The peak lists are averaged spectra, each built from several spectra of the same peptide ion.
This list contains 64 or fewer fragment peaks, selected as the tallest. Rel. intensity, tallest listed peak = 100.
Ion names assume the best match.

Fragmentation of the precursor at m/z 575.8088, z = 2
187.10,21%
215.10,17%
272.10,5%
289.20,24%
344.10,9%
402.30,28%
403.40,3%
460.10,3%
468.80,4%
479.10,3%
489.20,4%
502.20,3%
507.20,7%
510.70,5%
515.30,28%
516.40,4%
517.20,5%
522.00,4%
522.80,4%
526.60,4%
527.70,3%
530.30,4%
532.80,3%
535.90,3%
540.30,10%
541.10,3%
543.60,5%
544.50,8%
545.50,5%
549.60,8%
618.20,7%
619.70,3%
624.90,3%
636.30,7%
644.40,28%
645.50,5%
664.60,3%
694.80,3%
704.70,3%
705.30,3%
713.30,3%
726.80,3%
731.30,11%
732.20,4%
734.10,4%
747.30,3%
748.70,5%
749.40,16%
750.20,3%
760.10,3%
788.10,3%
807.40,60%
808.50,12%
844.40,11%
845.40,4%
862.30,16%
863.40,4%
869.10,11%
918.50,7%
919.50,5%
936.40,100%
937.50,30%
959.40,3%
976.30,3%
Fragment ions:
  289.20 y2
  402.30 y3
  515.30 y4
  644.40 y5
  807.40 y6
  936.40 y7
  215.10 b2
  344.10 b3
  507.20 b4
  636.30 b5
  749.40 b6
  862.30 b7
  272.10 y2-NH3
  918.50 y7-H2O
  489.20 b4-H2O
  618.20 b5-H2O
  731.30 b6-H2O
  844.40 b7-H2O
  959.40 b8-NH3
  187.10 a2
  403.40 y3 isotope
  516.40 y4 isotope
  645.50 y5 isotope
  732.20 b6-H2O isotope
  808.50 y6 isotope
  845.40 b7-H2O isotope
  863.40 b7 isotope
  937.50 y7 isotope
Candidate: TLEYELLNR 0.99
Modifications: none
Formula: C51H83N13O17
Calculated monoisotopic mass: 1149.6030 Da
Explained intensity: 76%
Protein match: Glutathione synthetase large chain (gsa1, P35669)

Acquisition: The sample derives from Schizosaccharomyces pombe. For these spectra the fragmentation method was CID. Fragments were measured at unit resolution, so match them within 0.5 m/z.